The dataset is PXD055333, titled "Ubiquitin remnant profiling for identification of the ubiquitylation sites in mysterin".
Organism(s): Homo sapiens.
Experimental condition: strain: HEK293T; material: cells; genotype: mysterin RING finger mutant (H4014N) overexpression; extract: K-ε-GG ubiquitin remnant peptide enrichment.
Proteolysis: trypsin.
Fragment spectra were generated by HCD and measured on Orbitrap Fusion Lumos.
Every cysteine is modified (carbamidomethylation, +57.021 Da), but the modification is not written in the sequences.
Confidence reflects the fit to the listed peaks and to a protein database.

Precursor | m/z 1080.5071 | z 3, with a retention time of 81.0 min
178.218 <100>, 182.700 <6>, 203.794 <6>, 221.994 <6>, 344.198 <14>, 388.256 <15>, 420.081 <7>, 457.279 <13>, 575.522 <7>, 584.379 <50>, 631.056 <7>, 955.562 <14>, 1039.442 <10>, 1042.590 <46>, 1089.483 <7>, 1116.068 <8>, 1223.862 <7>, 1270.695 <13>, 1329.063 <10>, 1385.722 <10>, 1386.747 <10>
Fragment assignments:
  388.256 y(3) +LQK
  584.379 y(5) +PV
  955.562 y(9)
  1042.590 y(10) +S
  1270.695 y(12) +DI
  1385.722 y(13) +D
  344.198 b(3) +VPF
  457.279 b(4) +I
Possible identities:
  VPFIMCCGGK(+114.04)SSEDATDDISSGNIPVLQK (prob. 90%)
Modifications: a diglycine remnant of ubiquitin on K10; Molecular formula: C135H219N37O49S3; Calculated mass: 3238.4944 Da; Error: +1.5 ppm; Matched intensity: 48%; Protein: E3 ubiquitin-protein ligase MIB1 (MIB1, Q86YT6); Protein positions: 908-936; Protein's organism: Homo sapiens; Observed mass: 3238.499 Da; Stretches of unproven order: V1-F3, M5-T16, D18-I19, S21-I24, P25-V26, L27-K29